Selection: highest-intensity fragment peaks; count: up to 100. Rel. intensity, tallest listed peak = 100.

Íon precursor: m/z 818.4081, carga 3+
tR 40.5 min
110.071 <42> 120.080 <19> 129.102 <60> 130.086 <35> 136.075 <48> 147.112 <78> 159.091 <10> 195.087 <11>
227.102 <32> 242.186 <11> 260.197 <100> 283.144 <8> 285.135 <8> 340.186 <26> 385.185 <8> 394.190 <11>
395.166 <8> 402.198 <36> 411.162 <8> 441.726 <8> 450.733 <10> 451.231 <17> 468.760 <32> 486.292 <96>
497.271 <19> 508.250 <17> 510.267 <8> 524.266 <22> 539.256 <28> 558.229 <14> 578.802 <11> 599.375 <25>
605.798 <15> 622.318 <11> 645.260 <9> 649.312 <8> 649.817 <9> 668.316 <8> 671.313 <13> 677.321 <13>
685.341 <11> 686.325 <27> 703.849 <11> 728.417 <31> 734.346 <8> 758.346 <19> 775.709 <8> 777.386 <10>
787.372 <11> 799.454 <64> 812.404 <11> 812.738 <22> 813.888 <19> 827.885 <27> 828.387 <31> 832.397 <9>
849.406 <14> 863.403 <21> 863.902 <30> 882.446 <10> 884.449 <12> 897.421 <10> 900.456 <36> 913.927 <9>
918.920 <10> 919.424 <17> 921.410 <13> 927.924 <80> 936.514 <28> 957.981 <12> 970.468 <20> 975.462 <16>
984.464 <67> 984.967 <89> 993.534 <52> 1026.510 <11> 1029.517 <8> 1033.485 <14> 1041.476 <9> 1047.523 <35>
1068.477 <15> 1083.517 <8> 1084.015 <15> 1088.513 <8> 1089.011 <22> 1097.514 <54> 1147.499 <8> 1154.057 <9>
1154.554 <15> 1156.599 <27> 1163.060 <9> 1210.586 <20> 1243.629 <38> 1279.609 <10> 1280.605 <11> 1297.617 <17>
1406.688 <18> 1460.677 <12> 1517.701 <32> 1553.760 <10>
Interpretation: KSADHFTLFYSYGHAELPEIK
Confidence in the match: 0.99
Modifications: none
Molecular formula: C115H165N27O33
Error: -1.6 ppm
Bond coverage: 17 of 20
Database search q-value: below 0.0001
Protein's organism: Prevotella intermedia
Precursor neutral mass: 2452.202 Da
Identified fragments:
260.197: y2
486.292: y4
984.967: b17^2 isotope
927.924: b16^2
147.112: y1
984.464: b17^2
799.454: y7
129.102: y1-18
1097.514: b19^2
993.534: y9
136.075: Y immonium
110.071: H immonium
1243.629: y11
402.198: b4
900.456: b8
1047.523: b9
130.086: y1-17
468.760: y8^2
1517.701: b13
227.102: internal PE
828.387: b14^2 isotope
728.417: y6
863.902: b15^2 isotope
539.256: b5
936.514: y8
686.325: b6
1156.599: y10
827.885: b14^2
340.186: internal ELP
599.375: y5
524.266: b9^2
812.738: prec-17^3
863.403: b15^2
1210.586: b10
497.271: y9^2
120.080: F immonium
1406.688: y12
451.231: internal HAEL
1297.617: b11
919.424: b16-18^2 isotope
975.462: b17-18^2
605.798: b10^2
1154.554: y20-17^2
1460.677: b12
957.981: y16^2
884.449: y15^2
1280.605: b11-18 isotope
1026.510: y17^2
812.404: prec-18^3
787.372: b7
394.190: b7^2
578.802: y10^2
703.849: y12^2
622.318: y11^2
242.186: y2-18
195.087: internal GH
777.386: y13^2
450.733: b8^2
1279.609: b11-18
1553.760: y13
918.920: b16-18^2
882.446: b8-18
649.817: b11^2 isotope
1163.060: y20^2
1154.057: b20^2
285.135: internal HF
775.709: y20^3
385.185: b7-18^2
441.726: b8-18^2
649.312: b11^2
411.162: internal SADH
395.166: internal GHAE
668.316: b6-18
1088.513: b19-18^2
1029.517: b9-18

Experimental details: This one is from Prevotella intermedia ATCC 25611 = DSM 20706. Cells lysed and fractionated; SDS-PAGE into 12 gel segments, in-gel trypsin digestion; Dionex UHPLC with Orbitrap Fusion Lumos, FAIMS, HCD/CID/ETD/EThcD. Conditions of this sample: strain: ATCC 25611. For digestion, trypsin was used. Which instrument? Orbitrap Fusion Lumos.